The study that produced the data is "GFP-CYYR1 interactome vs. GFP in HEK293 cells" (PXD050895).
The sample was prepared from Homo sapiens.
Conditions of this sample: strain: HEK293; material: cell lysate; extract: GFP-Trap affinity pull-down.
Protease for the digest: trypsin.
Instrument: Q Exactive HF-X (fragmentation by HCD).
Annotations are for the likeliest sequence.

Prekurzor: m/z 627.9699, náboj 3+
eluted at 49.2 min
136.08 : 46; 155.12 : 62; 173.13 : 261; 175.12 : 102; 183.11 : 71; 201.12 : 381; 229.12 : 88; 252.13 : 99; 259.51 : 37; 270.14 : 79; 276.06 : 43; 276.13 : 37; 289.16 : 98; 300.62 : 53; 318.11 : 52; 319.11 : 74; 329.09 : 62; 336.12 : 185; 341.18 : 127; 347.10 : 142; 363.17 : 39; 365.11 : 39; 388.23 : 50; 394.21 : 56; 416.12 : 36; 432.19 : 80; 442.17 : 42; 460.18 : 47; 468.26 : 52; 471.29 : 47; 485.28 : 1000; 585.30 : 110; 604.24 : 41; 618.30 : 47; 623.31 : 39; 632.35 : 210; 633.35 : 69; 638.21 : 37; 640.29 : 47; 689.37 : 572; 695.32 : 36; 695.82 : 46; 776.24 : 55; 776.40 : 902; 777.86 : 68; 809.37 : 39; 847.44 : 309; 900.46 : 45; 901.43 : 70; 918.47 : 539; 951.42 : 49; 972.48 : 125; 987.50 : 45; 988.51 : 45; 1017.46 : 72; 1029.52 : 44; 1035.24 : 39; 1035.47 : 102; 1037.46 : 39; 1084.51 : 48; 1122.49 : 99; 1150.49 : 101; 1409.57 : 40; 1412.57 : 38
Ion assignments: 136.08 [imm(Y)], 201.12 [a2], 229.12 [b2], 585.30 [b5-H2O], 640.29 [y11^2], 695.32 [y12-H2O^2], 695.82 [y12-NH3^2], 777.86 [y13^2], 901.43 [y8]
Top hit: LDVFQSYQSATHEQTK 90%
Modifications: none
Molecular formula: C82H124N22O29
Precursor mass error: -1.4 ppm
Share of listed intensity explained: 12%
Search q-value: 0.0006
Taxon: Homo sapiens
Stretches of unproven order: L1-D2, F4-Q5, S6-Q8, S9-K16